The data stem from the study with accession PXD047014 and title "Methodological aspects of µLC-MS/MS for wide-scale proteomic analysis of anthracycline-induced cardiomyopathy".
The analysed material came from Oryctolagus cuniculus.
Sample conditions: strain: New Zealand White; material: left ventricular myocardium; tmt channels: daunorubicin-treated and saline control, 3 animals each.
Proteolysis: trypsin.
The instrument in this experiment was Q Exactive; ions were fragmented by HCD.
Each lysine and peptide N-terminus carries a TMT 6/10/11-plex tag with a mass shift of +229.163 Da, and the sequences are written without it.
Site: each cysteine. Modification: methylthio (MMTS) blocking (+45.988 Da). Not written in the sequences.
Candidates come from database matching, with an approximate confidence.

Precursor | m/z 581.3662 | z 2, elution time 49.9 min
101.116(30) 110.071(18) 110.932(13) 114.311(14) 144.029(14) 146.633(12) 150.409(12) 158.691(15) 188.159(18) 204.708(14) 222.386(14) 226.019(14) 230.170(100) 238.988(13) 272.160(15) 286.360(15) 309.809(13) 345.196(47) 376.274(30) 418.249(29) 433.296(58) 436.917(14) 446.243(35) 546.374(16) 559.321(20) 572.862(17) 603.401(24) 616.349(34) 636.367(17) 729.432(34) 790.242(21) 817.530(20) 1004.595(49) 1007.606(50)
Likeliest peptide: DTLGLGK
Conf.: weak
Lower-ranked matches: DTLGIGK (weak)
The sequence fits with Ile and with Leu.
Marked peaks (best match):
cleaved tag 230.17
TLG internal 272.16
b1 345.20
y1 376.27
a2 418.25
y2 433.30
b2 446.24
y3 546.37
b3 559.32
y4 603.40
b4 616.35
b5 729.43
y6 817.53